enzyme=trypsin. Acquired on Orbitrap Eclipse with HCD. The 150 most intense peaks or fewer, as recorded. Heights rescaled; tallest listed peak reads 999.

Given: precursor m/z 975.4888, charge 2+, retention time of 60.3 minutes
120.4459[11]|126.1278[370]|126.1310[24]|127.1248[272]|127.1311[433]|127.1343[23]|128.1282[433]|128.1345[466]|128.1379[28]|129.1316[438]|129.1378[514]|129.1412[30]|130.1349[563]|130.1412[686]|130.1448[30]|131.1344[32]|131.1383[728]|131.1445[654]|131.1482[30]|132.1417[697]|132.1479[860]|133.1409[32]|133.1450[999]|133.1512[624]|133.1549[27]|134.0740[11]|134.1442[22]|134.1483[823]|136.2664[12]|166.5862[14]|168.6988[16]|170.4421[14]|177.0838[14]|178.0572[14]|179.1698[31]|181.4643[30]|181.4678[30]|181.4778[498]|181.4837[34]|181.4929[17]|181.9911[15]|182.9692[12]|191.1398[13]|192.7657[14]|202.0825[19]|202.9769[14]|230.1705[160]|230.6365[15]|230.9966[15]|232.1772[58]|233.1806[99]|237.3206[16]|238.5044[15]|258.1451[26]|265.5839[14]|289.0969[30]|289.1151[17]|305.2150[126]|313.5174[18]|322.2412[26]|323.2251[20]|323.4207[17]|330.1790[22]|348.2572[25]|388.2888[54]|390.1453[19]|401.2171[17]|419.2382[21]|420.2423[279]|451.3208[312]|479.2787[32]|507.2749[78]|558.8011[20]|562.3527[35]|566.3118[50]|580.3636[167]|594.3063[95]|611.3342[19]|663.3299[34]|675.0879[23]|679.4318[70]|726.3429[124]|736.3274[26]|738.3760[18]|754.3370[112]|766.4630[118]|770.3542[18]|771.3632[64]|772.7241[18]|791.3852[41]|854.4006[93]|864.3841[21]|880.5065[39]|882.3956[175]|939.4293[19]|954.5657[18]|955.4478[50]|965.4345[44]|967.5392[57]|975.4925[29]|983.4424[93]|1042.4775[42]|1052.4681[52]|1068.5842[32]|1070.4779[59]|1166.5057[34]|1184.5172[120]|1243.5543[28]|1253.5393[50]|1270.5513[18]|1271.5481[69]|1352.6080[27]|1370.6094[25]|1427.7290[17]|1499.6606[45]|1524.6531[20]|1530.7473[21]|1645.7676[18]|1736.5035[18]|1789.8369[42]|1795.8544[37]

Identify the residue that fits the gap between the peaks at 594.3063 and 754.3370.
Subtraction gives 160.0307, which matches the residue mass of cysteine (C) with carbamidomethylation (160.0306).

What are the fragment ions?
451.3208,y1
580.3636,y2
679.4318,y3
766.4630,y4
880.5065,y5
967.5392,y6
1068.5842,y7
1530.7473,y11
420.2423,b1
507.2749,b2
594.3063,b3
754.3370,b4
882.3956,b5
983.4424,b6
1070.4779,b7
1184.5172,b8
1271.5481,b9
1370.6094,b10
1499.6606,b11
562.3527,y2-H2O
736.3274,b4-H2O
864.3841,b5-H2O
965.4345,b6-H2O
1052.4681,b7-H2O
1166.5057,b8-H2O
1253.5393,b9-H2O
1352.6080,b10-H2O
479.2787,a2
566.3118,a3
726.3429,a4
854.4006,a5
955.4478,a6
1042.4775,a7
1243.5543,a9
975.4925,precursor(2+)
202.0825,internal-SN
289.0969,internal-C(+57.02)Q
289.1151,internal-SNS
390.1453,internal-C(+57.02)QT
305.2150,whole tag
126.1278,reporter
126.1310,reporter
127.1248,reporter
127.1311,reporter
127.1343,reporter
128.1282,reporter
128.1345,reporter
128.1379,reporter
129.1316,reporter
129.1378,reporter
129.1412,reporter
130.1349,reporter
130.1412,reporter
130.1448,reporter
131.1344,reporter
131.1383,reporter
131.1445,reporter
131.1482,reporter
132.1417,reporter
132.1479,reporter
133.1409,reporter
133.1450,reporter
133.1512,reporter
133.1549,reporter
134.1442,reporter
134.1483,reporter

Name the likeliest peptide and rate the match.
- (+304.21)-DSSC(+57.02)QTSNSVEK(+304.21) 99%